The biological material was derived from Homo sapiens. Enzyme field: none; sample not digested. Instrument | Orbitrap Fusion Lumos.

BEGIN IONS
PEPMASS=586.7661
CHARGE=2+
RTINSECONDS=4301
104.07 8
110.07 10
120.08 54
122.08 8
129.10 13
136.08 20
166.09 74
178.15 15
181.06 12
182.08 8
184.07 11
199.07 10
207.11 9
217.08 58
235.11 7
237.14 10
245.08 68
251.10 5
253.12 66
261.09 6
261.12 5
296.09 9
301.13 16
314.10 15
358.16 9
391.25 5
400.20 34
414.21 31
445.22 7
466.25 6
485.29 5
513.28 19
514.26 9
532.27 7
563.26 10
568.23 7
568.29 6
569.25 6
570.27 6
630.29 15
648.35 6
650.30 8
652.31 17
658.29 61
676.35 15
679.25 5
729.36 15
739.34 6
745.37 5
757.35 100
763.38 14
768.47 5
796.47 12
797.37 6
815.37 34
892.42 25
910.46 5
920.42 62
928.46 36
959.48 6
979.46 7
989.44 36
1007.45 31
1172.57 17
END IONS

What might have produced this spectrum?
DEIYHVYSF
ID confidence: 99%

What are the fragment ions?
110.07: imm. H, 120.08: imm. F, 136.08: imm. Y, 166.09: y(1), 217.08: a(2), 235.11: y(2)-H2O, 237.14: internal HV, 245.08: b(2), 251.10: internal YS, 253.12: y(2), 301.13: internal YH, 358.16: b(3), 400.20: internal YHV, 414.21: internal IYH, 513.28: internal IYHV, 563.26: internal YHVY, 630.29: a(5), 652.31: y(5), 658.29: b(5), 729.36: a(6), 739.34: b(6)-H2O, 757.35: b(6), 815.37: y(6), 892.42: a(7), 910.46: y(7)-H2O, 920.42: b(7), 928.46: y(7), 979.46: a(8), 989.44: b(8)-H2O, 1007.45: b(8)

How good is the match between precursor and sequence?
Calculation gives m/z 586.7666, hence an error of -0.8 ppm.

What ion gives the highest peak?
The ion observed at m/z 757.35 is b(6). It represents the first 6 residues (DEIYHV), charge 1+.